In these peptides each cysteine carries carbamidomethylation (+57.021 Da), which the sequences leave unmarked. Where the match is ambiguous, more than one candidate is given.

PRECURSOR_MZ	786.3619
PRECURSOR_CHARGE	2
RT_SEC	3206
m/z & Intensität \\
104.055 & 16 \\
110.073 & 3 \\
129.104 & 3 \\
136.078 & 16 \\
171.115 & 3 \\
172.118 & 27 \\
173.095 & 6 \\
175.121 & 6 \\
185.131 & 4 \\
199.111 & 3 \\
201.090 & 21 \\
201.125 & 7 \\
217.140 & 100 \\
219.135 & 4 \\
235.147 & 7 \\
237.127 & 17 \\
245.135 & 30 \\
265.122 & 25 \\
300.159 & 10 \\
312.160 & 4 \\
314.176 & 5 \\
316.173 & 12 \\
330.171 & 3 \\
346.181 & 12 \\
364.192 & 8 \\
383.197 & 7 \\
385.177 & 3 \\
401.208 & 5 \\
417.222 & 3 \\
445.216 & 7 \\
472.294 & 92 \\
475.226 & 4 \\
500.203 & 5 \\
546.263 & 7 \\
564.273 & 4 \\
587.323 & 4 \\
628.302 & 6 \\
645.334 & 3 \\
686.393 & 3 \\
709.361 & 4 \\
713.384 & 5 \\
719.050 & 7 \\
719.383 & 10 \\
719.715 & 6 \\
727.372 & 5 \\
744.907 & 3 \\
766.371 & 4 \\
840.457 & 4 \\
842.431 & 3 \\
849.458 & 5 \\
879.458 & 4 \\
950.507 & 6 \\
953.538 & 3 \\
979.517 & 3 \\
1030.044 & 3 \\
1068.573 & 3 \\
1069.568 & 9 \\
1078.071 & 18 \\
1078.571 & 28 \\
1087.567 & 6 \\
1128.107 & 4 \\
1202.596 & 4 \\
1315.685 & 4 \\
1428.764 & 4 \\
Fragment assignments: 766.371 = y6; 879.458 = y7; 104.055 = immonium M
Rank 1: MGDM[Oxidation]ELIVDEFEK, probability 0.50; M[Oxidation]GDMELIVDEFEK, probability 0.10
Precursor neutral mass: 1570.709 Da

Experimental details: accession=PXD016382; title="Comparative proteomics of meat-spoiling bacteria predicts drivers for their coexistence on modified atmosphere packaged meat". Sample details: material: bacterial cells; medium: meat simulation medium; time: exponential growth phase. The proteins underwent trypsin digestion. Tandem mass spectra were obtained on Q Exactive HF-X by means of HCD fragmentation.